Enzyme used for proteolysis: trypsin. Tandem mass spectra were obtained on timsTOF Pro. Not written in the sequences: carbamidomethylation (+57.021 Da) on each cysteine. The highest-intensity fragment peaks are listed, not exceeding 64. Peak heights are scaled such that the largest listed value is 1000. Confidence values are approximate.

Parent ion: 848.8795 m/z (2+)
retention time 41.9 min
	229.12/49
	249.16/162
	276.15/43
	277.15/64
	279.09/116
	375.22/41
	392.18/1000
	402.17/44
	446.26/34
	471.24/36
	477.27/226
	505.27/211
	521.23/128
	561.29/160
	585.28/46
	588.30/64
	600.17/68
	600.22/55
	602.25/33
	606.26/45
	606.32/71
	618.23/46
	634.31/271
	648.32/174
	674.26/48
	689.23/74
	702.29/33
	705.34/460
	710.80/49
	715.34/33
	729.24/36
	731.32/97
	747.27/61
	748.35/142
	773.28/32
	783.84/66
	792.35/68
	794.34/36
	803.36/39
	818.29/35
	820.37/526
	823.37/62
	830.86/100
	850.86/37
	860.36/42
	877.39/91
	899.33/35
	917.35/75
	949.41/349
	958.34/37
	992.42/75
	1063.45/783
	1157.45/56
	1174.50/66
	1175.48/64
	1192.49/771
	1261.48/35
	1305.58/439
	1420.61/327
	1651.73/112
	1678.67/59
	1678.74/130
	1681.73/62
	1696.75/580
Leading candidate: LYDIENEDGSDAVEK [0.99]
Formula: C71H109N17O31 | Calculated mass: 1695.7475 Da | Mass error: -1.8 ppm | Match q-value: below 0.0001
Identified fragments: b3 at 392.18, y10 at 1063.45, y11 at 1192.49, precursor at 1696.75, y8 at 820.37, y7 at 705.34, y12 at 1305.58, y9 at 949.41, y13 at 1420.61, b5 at 634.31, a4 at 477.27, b4 at 505.27, y6 at 648.32, a2 at 249.16, y5 at 561.29, b6 at 748.35, b6-NH3 at 731.32, b7 at 877.39, b8 at 992.42, y14²⁺ at 792.35, y11-H2O at 1174.50, y11-NH3 at 1175.48, b2 at 277.15, DI internal at 229.12, y13²⁺ at 710.80, y2 at 276.15, b7-NH3 at 860.36, y3 at 375.22, y4 at 446.26, y13-NH3²⁺ at 702.29